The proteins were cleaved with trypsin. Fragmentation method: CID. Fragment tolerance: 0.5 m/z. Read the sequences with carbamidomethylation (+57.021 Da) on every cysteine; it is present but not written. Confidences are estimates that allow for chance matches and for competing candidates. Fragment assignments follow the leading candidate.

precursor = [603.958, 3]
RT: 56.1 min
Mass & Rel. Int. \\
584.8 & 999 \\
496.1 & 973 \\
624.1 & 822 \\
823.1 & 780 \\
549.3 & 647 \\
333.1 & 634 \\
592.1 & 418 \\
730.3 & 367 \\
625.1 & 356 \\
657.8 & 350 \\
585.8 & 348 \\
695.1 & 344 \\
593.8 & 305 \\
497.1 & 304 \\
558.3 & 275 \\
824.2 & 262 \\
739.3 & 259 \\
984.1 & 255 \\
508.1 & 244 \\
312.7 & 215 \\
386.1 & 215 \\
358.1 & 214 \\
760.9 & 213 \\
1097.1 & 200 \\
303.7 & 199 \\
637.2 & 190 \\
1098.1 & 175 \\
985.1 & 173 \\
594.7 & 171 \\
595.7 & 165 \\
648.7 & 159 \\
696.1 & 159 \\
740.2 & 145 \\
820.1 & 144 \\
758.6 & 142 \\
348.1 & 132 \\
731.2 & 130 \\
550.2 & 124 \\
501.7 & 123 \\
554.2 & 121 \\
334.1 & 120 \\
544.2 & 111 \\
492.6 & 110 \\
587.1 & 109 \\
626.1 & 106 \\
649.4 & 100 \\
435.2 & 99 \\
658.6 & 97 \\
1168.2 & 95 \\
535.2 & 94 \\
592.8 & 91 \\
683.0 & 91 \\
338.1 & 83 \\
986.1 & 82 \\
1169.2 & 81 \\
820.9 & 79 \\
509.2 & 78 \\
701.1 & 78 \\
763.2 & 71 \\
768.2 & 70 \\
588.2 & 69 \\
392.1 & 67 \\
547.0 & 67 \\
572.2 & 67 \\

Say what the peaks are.
584.8 (b10-H2O²⁺); 496.1 (y4); 624.1 (y5); 549.3 (b9-H2O²⁺); 333.1 (y3); 730.3 (b12-H2O²⁺); 625.1 (y5 13C); 657.8 (b11²⁺); 695.1 (y6); 593.8 (b10²⁺); 497.1 (y4 13C); 558.3 (b9²⁺); 739.3 (b12²⁺); 312.7 (y5²⁺); 760.9 (y13²⁺); 648.7 (b11-H2O²⁺); 696.1 (y6 13C); 348.1 (y6²⁺); 501.7 (b8²⁺); 492.6 (b8-H2O²⁺); 435.2 (b7-H2O²⁺)

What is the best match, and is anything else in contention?
1) ECFLHVTDLAQYGTR - 0.99

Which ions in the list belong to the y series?
y3, y4, y5, y6 and y13.